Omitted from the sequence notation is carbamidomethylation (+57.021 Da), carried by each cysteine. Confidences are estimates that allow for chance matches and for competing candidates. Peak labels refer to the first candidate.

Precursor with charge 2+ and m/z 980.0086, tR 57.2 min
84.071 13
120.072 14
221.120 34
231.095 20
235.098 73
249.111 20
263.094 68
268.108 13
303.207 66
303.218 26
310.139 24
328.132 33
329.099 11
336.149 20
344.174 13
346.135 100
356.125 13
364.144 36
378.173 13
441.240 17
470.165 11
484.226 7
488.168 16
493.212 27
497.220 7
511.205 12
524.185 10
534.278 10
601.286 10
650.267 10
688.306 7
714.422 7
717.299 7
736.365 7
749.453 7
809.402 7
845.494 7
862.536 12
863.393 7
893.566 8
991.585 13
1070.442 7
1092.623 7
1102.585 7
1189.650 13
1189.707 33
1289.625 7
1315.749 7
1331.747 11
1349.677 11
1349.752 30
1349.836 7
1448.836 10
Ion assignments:
ion	m/z
y2+ +KR	303.218
y6+	749.453
y7+ +I	862.536
y8+ +E	991.585
y9+ +T	1092.623
y10+ +P	1189.650
y11+ +C	1349.677
b2+ +DF	263.094
b3+ +T	364.144
b4+ +F	511.205
y7-NH3+	845.494
b3-H2O+	346.135
b4-H2O+	493.212
a2+	235.098
a3+	336.149
TE internal	231.095
PTEI internal	441.240
Top hit: DFTFVCPTEIIAFDKR
Match confidence: 99%
PTMs: only the fixed ones | Elemental formula: C90H135N21O26S | Precursor mass error: +21.4 ppm | Intensity explained: 48% | Cleavages seen: 10 of 15 | Source protein: Alkyl hydroperoxide reductase C (ahpC, P21762) | Residues: 44-59 | Protein's organism: Helicobacter pylori

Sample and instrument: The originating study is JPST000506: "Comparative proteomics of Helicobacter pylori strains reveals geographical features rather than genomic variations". Experimental condition: organism: Helicobacter pylori. The protein sample was treated with trypsin for digestion.